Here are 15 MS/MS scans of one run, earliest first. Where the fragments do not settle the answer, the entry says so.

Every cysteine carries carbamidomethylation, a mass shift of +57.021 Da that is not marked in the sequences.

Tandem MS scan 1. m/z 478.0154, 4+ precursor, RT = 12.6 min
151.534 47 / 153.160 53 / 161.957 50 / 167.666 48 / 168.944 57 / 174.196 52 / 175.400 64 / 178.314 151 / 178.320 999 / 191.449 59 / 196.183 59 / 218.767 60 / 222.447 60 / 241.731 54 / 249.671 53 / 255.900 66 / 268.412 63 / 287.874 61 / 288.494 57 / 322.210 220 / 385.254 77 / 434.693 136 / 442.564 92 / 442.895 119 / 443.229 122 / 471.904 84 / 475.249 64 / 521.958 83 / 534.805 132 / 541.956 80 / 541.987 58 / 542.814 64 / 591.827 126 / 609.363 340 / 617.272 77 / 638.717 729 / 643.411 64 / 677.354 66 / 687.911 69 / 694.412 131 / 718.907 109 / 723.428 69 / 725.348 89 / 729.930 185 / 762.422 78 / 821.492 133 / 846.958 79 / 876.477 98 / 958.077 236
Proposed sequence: SLEQRPNKRPVNSDLR 0.90
Assignments:
151.534 47 (none) / 153.160 53 (none) / 161.957 50 (none) / 167.666 48 (none) / 168.944 57 (none) / 174.196 52 (none) / 175.400 64 (none) / 178.314 151 (none) / 178.320 999 (none) / 191.449 59 (none) / 196.183 59 (none) / 218.767 60 (none) / 222.447 60 (none) / 241.731 54 (none) / 249.671 53 (none) / 255.900 66 (none) / 268.412 63 (none) / 287.874 61 (none) / 288.494 57 (none) / 322.210 220 (none) / 385.254 77 (none) / 434.693 136 (none) / 442.564 92 (none) / 442.895 119 (none) / 443.229 122 (none) / 471.904 84 (none) / 475.249 64 (c4) / 521.958 83 (z13(3+)) / 534.805 132 (z9(2+)) / 541.956 80 (none) / 541.987 58 (none) / 542.814 64 (y9(2+)) / 591.827 126 (z10(2+)) / 609.363 340 (none) / 617.272 77 (none) / 638.717 729 (none) / 643.411 64 (none) / 677.354 66 (none) / 687.911 69 (none) / 694.412 131 (none) / 718.907 109 (c12(2+)) / 723.428 69 (none) / 725.348 89 (none) / 729.930 185 (none) / 762.422 78 (c13(2+)) / 821.492 133 (none) / 846.958 79 (z14(2+)) / 876.477 98 (c15(2+)) / 958.077 236 (none)

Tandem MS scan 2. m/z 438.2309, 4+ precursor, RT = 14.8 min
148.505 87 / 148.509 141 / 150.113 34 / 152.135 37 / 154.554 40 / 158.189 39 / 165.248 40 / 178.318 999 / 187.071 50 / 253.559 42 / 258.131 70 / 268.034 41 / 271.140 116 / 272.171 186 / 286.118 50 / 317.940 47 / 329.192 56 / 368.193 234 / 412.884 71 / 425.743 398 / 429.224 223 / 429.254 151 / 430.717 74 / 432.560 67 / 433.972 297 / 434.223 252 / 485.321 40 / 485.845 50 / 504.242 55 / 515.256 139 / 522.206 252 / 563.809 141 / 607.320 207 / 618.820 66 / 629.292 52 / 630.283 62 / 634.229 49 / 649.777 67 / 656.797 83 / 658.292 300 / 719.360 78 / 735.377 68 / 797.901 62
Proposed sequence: unassigned

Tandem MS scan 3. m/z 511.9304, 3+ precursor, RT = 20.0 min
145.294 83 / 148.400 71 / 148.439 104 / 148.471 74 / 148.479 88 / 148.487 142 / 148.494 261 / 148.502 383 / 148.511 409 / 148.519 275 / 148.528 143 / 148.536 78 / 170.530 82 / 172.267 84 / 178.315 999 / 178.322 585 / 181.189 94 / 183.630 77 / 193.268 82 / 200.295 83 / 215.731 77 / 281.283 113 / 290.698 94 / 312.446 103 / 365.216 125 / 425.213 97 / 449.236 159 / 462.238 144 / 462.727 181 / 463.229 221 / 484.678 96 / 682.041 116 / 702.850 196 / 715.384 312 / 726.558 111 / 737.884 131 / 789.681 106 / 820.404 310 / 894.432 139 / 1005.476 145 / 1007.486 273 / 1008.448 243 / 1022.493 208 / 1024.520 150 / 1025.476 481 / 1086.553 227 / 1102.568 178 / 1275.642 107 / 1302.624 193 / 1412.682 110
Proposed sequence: KSESELERLDAEK 0.45; or something else 0.55
Assignments:
145.294 83 (none) / 148.400 71 (none) / 148.439 104 (none) / 148.471 74 (none) / 148.479 88 (none) / 148.487 142 (none) / 148.494 261 (none) / 148.502 383 (none) / 148.511 409 (none) / 148.519 275 (none) / 148.528 143 (none) / 148.536 78 (none) / 170.530 82 (none) / 172.267 84 (none) / 178.315 999 (none) / 178.322 585 (none) / 181.189 94 (none) / 183.630 77 (none) / 193.268 82 (none) / 200.295 83 (none) / 215.731 77 (none) / 281.283 113 (none) / 290.698 94 (none) / 312.446 103 (none) / 365.216 125 (none) / 425.213 97 (none) / 449.236 159 (c4) / 462.238 144 (none) / 462.727 181 (none) / 463.229 221 (none) / 484.678 96 (none) / 682.041 116 (none) / 702.850 196 (c12(2+)) / 715.384 312 (z6) / 726.558 111 (none) / 737.884 131 (none) / 789.681 106 (none) / 820.404 310 (c7) / 894.432 139 (none) / 1005.476 145 (none) / 1007.486 273 (none) / 1008.448 243 (none) / 1022.493 208 (none) / 1024.520 150 (none) / 1025.476 481 (none) / 1086.553 227 (z9) / 1102.568 178 (y9) / 1275.642 107 (c11) / 1302.624 193 (z11) / 1412.682 110 (none)

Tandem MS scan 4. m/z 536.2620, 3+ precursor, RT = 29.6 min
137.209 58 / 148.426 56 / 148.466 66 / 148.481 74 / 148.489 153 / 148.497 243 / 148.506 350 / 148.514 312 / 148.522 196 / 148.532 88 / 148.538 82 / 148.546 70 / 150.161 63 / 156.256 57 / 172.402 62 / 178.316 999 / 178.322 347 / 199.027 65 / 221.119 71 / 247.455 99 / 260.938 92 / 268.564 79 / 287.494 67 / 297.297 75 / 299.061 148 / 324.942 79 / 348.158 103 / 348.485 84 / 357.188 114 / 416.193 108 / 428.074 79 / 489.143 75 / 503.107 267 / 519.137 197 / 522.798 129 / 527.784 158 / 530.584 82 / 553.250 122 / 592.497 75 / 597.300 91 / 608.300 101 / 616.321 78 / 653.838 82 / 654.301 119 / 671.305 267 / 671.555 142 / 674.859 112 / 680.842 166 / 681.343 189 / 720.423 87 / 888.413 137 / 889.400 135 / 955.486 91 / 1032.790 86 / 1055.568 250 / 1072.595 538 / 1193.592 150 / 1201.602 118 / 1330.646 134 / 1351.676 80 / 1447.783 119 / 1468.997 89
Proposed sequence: WDPHTHPIVTEM[Oxidation]K 0.50; or something else 0.50
Assignments:
137.209 58 (none) / 148.426 56 (none) / 148.466 66 (none) / 148.481 74 (none) / 148.489 153 (none) / 148.497 243 (none) / 148.506 350 (none) / 148.514 312 (none) / 148.522 196 (none) / 148.532 88 (none) / 148.538 82 (none) / 148.546 70 (none) / 150.161 63 (none) / 156.256 57 (none) / 172.402 62 (none) / 178.316 999 (none) / 178.322 347 (none) / 199.027 65 (none) / 221.119 71 (none) / 247.455 99 (none) / 260.938 92 (none) / 268.564 79 (none) / 287.494 67 (none) / 297.297 75 (none) / 299.061 148 (none) / 324.942 79 (none) / 348.158 103 (none) / 348.485 84 (none) / 357.188 114 (none) / 416.193 108 (c3) / 428.074 79 (none) / 489.143 75 (none) / 503.107 267 (none) / 519.137 197 (none) / 522.798 129 (none) / 527.784 158 (none) / 530.584 82 (p-NH3(3+)) / 553.250 122 (c4) / 592.497 75 (none) / 597.300 91 (none) / 608.300 101 (none) / 616.321 78 (none) / 653.838 82 (none) / 654.301 119 (c5) / 671.305 267 (none) / 671.555 142 (none) / 674.859 112 (none) / 680.842 166 (none) / 681.343 189 (none) / 720.423 87 (none) / 888.413 137 (c7) / 889.400 135 (none) / 955.486 91 (z8+H) / 1032.790 86 (none) / 1055.568 250 (none) / 1072.595 538 (none) / 1193.592 150 (z10+H) / 1201.602 118 (c10) / 1330.646 134 (c11) / 1351.676 80 (none) / 1447.783 119 (none) / 1468.997 89 (none)

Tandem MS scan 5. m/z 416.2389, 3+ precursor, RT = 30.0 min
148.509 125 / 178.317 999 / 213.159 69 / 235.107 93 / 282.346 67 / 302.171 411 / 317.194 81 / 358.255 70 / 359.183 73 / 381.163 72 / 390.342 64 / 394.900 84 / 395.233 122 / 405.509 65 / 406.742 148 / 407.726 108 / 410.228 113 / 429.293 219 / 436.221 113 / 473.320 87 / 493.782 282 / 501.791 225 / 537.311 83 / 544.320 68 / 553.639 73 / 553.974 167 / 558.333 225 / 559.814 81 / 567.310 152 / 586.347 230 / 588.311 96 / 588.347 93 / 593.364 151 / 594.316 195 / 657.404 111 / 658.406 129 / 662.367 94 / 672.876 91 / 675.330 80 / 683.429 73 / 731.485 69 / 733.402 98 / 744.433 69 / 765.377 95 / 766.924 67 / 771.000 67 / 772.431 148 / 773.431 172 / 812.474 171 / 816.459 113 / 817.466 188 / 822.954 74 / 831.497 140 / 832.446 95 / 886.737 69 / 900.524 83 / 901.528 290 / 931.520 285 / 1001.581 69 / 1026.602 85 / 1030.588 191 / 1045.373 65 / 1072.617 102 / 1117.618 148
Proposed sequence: LMRPAM[Oxidation]VVVSK 0.95
Assignments:
148.509 125 (none) / 178.317 999 (none) / 213.159 69 (none) / 235.107 93 (none) / 282.346 67 (none) / 302.171 411 (none) / 317.194 81 (z3) / 358.255 70 (none) / 359.183 73 (none) / 381.163 72 (none) / 390.342 64 (none) / 394.900 84 (none) / 395.233 122 (none) / 405.509 65 (none) / 406.742 148 (none) / 407.726 108 (none) / 410.228 113 (none) / 429.293 219 (none) / 436.221 113 (none) / 473.320 87 (none) / 493.782 282 (z9(2+)) / 501.791 225 (y9(2+)) / 537.311 83 (none) / 544.320 68 (none) / 553.639 73 (none) / 553.974 167 (none) / 558.333 225 (none) / 559.814 81 (none) / 567.310 152 (y10(2+)) / 586.347 230 (c5) / 588.311 96 (none) / 588.347 93 (none) / 593.364 151 (none) / 594.316 195 (none) / 657.404 111 (none) / 658.406 129 (none) / 662.367 94 (z6) / 672.876 91 (none) / 675.330 80 (none) / 683.429 73 (none) / 731.485 69 (none) / 733.402 98 (z7) / 744.433 69 (none) / 765.377 95 (none) / 766.924 67 (none) / 771.000 67 (none) / 772.431 148 (none) / 773.431 172 (none) / 812.474 171 (none) / 816.459 113 (none) / 817.466 188 (none) / 822.954 74 (none) / 831.497 140 (none) / 832.446 95 (c7) / 886.737 69 (none) / 900.524 83 (none) / 901.528 290 (none) / 931.520 285 (c8) / 1001.581 69 (none) / 1026.602 85 (none) / 1030.588 191 (c9) / 1045.373 65 (none) / 1072.617 102 (none) / 1117.618 148 (c10)

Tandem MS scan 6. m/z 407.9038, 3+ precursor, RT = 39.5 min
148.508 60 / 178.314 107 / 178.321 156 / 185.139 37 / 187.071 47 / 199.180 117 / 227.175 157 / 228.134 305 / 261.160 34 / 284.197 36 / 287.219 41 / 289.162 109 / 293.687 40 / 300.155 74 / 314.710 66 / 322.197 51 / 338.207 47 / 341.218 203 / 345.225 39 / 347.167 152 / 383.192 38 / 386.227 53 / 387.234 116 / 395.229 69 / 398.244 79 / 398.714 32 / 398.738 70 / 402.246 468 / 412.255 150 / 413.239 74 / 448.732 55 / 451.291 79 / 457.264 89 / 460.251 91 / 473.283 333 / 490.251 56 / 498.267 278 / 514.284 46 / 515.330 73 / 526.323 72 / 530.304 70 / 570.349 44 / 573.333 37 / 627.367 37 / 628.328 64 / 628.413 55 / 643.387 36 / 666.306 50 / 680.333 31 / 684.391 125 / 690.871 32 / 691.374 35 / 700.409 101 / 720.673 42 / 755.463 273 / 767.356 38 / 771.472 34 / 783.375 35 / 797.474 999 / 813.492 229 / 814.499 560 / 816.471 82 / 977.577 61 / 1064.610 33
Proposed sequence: LLVLTGPEHSR 0.80; or something else 0.20
Assignments:
148.508 60 (none) / 178.314 107 (none) / 178.321 156 (none) / 185.139 37 (none) / 187.071 47 (none) / 199.180 117 (a2) / 227.175 157 (b2) / 228.134 305 (none) / 261.160 34 (none) / 284.197 36 (none) / 287.219 41 (none) / 289.162 109 (none) / 293.687 40 (none) / 300.155 74 (none) / 314.710 66 (none) / 322.197 51 (none) / 338.207 47 (none) / 341.218 203 (none) / 345.225 39 (none) / 347.167 152 (none) / 383.192 38 (z3) / 386.227 53 (none) / 387.234 116 (none) / 395.229 69 (none) / 398.244 79 (none) / 398.714 32 (none) / 398.738 70 (none) / 402.246 468 (none) / 412.255 150 (none) / 413.239 74 (none) / 448.732 55 (y8(2+)) / 451.291 79 (none) / 457.264 89 (none) / 460.251 91 (none) / 473.283 333 (none) / 490.251 56 (none) / 498.267 278 (y9(2+)) / 514.284 46 (none) / 515.330 73 (none) / 526.323 72 (none) / 530.304 70 (none) / 570.349 44 (none) / 573.333 37 (none) / 627.367 37 (none) / 628.328 64 (none) / 628.413 55 (none) / 643.387 36 (none) / 666.306 50 (z6) / 680.333 31 (none) / 684.391 125 (none) / 690.871 32 (none) / 691.374 35 (none) / 700.409 101 (none) / 720.673 42 (none) / 755.463 273 (none) / 767.356 38 (z7) / 771.472 34 (none) / 783.375 35 (y7) / 797.474 999 (none) / 813.492 229 (none) / 814.499 560 (none) / 816.471 82 (none) / 977.577 61 (c9) / 1064.610 33 (c10)

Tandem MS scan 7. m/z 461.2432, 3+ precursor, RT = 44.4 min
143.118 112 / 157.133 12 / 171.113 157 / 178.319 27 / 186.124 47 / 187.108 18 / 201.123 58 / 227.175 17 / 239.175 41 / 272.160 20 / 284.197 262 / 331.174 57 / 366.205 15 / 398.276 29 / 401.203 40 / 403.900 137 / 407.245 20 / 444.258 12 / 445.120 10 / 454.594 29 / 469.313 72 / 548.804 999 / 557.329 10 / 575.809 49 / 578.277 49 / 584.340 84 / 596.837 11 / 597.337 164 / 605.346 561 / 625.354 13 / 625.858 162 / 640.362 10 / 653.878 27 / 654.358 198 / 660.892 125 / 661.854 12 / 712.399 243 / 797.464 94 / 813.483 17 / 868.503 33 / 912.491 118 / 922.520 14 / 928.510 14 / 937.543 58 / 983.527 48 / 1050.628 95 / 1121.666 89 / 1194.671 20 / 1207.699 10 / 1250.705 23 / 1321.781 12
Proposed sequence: not identified

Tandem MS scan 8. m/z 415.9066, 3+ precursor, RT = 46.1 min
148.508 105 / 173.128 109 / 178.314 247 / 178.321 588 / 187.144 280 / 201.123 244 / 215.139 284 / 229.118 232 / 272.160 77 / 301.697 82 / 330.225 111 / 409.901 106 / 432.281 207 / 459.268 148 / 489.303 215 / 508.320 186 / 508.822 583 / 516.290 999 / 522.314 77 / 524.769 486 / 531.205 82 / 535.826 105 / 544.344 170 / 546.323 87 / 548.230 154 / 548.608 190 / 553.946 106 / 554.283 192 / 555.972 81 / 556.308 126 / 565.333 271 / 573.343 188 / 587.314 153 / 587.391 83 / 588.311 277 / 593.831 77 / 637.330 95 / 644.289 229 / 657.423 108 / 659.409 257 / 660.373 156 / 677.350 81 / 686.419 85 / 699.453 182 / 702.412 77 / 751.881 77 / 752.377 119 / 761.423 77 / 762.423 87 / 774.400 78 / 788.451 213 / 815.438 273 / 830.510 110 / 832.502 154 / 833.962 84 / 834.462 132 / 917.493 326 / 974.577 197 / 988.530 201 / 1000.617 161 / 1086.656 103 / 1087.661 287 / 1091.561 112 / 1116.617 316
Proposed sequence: no reliable match

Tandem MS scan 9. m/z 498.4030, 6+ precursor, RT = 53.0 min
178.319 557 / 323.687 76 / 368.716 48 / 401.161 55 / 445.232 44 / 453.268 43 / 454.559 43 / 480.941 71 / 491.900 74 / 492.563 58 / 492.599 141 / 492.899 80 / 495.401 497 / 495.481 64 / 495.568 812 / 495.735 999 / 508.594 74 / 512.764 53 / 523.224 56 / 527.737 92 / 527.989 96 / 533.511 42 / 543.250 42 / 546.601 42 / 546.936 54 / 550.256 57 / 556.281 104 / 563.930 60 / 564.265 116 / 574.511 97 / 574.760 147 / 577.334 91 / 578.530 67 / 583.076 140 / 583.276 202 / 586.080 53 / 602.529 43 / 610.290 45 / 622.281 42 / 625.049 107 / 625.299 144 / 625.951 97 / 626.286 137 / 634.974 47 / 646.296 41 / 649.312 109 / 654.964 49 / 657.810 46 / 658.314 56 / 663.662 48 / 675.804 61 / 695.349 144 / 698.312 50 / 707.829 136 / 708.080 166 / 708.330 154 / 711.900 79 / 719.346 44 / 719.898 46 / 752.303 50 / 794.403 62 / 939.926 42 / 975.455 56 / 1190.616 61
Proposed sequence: none found

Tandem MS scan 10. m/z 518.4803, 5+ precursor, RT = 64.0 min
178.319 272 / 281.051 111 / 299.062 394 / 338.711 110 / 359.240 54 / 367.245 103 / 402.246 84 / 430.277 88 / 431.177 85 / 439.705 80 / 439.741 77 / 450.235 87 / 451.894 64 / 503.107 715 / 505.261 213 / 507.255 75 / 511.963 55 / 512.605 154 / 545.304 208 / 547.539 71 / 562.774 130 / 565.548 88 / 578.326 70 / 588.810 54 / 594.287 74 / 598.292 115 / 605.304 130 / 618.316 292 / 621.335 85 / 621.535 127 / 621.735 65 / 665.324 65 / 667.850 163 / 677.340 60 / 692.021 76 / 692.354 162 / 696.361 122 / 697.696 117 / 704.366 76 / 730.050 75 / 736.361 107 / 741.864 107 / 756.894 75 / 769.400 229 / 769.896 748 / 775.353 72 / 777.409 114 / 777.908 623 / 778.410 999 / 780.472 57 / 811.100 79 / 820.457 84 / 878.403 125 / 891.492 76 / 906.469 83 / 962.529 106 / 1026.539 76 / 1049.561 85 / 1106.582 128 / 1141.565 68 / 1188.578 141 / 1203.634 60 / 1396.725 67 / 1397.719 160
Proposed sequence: unidentified

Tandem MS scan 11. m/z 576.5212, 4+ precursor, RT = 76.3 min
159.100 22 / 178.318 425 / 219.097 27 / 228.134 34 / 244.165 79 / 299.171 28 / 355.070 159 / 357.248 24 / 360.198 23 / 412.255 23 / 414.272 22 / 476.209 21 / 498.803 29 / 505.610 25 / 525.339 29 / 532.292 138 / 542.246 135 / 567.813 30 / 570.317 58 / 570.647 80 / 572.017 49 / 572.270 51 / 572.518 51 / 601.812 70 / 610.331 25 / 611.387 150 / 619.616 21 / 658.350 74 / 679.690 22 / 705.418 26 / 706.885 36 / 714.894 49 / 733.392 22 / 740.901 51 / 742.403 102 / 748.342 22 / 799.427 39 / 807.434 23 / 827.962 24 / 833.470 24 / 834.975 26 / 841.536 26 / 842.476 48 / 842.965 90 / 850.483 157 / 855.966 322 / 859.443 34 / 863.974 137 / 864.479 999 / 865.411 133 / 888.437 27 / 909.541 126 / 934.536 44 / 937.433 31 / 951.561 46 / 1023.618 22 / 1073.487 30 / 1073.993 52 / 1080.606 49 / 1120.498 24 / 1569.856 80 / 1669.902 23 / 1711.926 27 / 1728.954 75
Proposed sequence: no reliable match

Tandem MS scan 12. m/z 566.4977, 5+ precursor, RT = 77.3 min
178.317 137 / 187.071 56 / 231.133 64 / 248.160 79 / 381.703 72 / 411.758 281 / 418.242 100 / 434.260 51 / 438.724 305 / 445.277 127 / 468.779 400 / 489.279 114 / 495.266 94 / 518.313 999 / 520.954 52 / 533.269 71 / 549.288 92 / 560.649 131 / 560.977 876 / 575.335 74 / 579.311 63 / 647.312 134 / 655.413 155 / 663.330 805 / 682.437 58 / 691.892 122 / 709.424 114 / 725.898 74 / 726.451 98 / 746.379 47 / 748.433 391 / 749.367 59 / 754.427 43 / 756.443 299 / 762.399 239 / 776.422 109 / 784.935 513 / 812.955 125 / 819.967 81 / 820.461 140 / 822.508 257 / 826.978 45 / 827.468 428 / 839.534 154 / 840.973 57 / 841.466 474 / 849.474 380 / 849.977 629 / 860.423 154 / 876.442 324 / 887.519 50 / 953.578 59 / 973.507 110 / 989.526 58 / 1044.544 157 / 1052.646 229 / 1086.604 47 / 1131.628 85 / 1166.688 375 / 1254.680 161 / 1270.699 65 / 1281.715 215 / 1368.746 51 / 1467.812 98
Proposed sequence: unknown
Some peaks fit a peptide that may have been co-isolated: GELKIPAINVNDSVTK, charge 3, m/z 566.65; its peaks: 187.071 -> b2, 248.160 -> y2, 434.260 -> y4, 549.288 -> y5, 663.330 -> y6, 709.424 -> b7, 762.399 -> y7, 822.508 -> b8, 876.442 -> y8, 989.526 -> y9, 1270.699 -> y12

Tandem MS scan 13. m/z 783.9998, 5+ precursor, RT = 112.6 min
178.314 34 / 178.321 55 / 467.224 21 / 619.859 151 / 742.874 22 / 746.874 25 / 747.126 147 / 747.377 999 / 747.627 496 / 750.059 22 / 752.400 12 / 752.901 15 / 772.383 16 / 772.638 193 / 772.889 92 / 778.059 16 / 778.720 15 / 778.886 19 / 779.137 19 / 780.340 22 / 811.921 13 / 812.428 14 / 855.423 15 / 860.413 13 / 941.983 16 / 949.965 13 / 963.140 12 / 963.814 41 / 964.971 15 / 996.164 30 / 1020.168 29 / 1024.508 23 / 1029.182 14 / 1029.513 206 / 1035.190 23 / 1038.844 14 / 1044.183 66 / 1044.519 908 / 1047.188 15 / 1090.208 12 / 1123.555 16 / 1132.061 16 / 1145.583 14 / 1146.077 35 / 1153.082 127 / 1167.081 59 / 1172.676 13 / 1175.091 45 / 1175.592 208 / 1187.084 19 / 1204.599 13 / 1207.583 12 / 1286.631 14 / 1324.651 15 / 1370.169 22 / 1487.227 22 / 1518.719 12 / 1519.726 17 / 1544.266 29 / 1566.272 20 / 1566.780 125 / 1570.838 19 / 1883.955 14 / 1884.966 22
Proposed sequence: none found

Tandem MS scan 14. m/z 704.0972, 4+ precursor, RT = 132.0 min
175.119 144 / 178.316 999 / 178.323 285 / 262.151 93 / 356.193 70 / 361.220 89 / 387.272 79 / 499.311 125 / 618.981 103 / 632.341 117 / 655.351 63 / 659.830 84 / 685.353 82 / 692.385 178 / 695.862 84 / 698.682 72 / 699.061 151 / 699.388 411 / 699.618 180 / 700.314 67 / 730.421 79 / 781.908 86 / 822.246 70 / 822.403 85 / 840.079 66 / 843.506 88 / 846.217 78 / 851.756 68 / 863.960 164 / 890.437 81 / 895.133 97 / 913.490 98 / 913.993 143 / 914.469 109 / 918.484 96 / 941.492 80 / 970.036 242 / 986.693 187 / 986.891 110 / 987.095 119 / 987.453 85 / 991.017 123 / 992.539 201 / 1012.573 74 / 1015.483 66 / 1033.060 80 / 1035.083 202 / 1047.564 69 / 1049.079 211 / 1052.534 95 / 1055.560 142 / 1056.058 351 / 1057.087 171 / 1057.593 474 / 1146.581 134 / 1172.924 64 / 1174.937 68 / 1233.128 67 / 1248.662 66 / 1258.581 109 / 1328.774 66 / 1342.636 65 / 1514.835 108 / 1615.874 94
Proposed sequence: none found

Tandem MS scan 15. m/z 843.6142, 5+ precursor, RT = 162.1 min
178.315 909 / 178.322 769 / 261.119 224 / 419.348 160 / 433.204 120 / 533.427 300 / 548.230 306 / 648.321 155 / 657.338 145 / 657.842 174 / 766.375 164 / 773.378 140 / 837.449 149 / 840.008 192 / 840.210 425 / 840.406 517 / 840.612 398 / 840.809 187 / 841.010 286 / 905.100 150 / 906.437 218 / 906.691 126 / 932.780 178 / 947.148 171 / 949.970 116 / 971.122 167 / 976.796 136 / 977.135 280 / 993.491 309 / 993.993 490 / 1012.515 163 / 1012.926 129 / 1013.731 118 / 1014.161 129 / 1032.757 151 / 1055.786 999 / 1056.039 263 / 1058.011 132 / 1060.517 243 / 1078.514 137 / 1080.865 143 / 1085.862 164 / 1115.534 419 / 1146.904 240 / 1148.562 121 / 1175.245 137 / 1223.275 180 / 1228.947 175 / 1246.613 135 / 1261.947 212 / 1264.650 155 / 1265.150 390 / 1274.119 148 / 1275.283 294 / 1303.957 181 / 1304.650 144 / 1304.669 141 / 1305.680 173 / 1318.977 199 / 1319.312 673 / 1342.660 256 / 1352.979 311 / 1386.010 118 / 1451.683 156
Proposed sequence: NETADKPFGTLIDVYQSGFEFIGHSMRPAPLSDPSSFR 0.90
Assignments:
178.315 909 (none) / 178.322 769 (none) / 261.119 224 (c2) / 419.348 160 (none) / 433.204 120 (c4) / 533.427 300 (none) / 548.230 306 (c5) / 648.321 155 (none) / 657.338 145 (z12(2+)) / 657.842 174 (z12(2+) iso1) / 766.375 164 (z14(2+)) / 773.378 140 (c7) / 837.449 149 (none) / 840.008 192 (p-H2O(5+)) / 840.210 425 (p-NH3(5+)) / 840.406 517 (p-NH3(5+) iso1) / 840.612 398 (p-NH3(5+) iso2) / 840.809 187 (p-NH3(5+) iso3) / 841.010 286 (none) / 905.100 150 (y24(3+)) / 906.437 218 (none) / 906.691 126 (none) / 932.780 178 (z25(3+)) / 947.148 171 (none) / 949.970 116 (none) / 971.122 167 (z26(3+)) / 976.796 136 (none) / 977.135 280 (none) / 993.491 309 (z18(2+)) / 993.993 490 (z18(2+) iso1) / 1012.515 163 (none) / 1012.926 129 (none) / 1013.731 118 (none) / 1014.161 129 (y27(3+)) / 1032.757 151 (none) / 1055.786 999 (none) / 1056.039 263 (none) / 1058.011 132 (z19(2+)) / 1060.517 243 (z10) / 1078.514 137 (c10) / 1080.865 143 (none) / 1085.862 164 (none) / 1115.534 419 (c20(2+)) / 1146.904 240 (none) / 1148.562 121 (none) / 1175.245 137 (c32(3+)) / 1223.275 180 (z33(3+)) / 1228.947 175 (none) / 1246.613 135 (none) / 1261.947 212 (none) / 1264.650 155 (none) / 1265.150 390 (none) / 1274.119 148 (c23(2+)) / 1275.283 294 (none) / 1303.957 181 (c36(3+)) / 1304.650 144 (none) / 1304.669 141 (none) / 1305.680 173 (none) / 1318.977 199 (z36(3+)) / 1319.312 673 (z36(3+) iso1) / 1342.660 256 (c24(2+)) / 1352.979 311 (c37(3+)) / 1386.010 118 (none) / 1451.683 156 (c26(2+))

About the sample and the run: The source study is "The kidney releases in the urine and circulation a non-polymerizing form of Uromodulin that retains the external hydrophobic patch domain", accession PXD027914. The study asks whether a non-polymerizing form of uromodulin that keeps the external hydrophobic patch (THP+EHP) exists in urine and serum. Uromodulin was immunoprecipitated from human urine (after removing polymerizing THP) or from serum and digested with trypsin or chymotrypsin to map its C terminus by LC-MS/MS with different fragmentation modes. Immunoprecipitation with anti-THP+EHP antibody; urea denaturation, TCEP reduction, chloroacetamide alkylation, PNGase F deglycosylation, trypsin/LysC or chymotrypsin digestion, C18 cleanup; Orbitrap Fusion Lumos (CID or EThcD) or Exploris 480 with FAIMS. Recorded for this sample: organism: Homo sapiens; method: Orbitrap Fusion Lumos, trypsin digest, EThcD. Peptides were produced with trypsin as the protease. Ions fragmented via EThcD.